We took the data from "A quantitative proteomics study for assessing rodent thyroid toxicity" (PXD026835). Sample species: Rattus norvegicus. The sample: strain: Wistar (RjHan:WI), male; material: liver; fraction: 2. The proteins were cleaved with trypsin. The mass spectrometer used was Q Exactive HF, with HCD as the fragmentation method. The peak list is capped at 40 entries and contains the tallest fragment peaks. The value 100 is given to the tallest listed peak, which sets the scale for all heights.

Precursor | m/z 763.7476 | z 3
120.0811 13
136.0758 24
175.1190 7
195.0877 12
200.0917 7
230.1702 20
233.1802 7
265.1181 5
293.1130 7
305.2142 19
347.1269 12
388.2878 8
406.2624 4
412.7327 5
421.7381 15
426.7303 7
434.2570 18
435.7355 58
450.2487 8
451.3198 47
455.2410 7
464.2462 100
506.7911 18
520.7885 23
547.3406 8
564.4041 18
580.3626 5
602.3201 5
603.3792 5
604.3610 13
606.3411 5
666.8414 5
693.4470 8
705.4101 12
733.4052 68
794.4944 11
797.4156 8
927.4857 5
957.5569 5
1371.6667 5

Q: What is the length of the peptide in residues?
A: A total of 14 residues.

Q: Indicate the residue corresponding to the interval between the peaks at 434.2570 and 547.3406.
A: A gap of 113.0836 fits leucine or isoleucine (L/I), residue mass 113.0841.

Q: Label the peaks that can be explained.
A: 451.3198 [y1]; 564.4041 [y2]; 693.4470 [y3]; 794.4944 [y4]; 957.5569 [y5]; 434.2570 [b1]; 547.3406 [b2]; 604.3610 [b3]; 733.4052 [b4]; 435.7355 [b5^2]; 927.4857 [b6]; 464.2462 [b6^2]; 520.7885 [b7^2]; 602.3201 [b8^2]; 666.8414 [b9^2]; 426.7303 [b5-H2O^2]; 455.2410 [b6-H2O^2]; 406.2624 [a1]; 705.4101 [a4]; 195.0877 [int. HG]; 265.1181 [int. YT]; 293.1130 [int. YE]; 136.0758 [imm Y]; 305.2142 [intact tag]

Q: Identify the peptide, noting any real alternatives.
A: (+304.21)-ELGEHGLYEYTELK(+304.21)
Certainty: 99%
Other contenders: nothing close

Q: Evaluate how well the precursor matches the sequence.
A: m/z calculated: 763.7468. Resulting error: +1.1 ppm.

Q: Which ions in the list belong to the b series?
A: b1, b2, b3, b4, b5, b6, b7, b8 and b9.

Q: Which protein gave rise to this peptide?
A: Aldehyde dehydrogenase 1A1 (Aldh1a1, P51647), residues 477 to 490.

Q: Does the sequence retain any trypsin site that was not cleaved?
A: Missed sites: 0.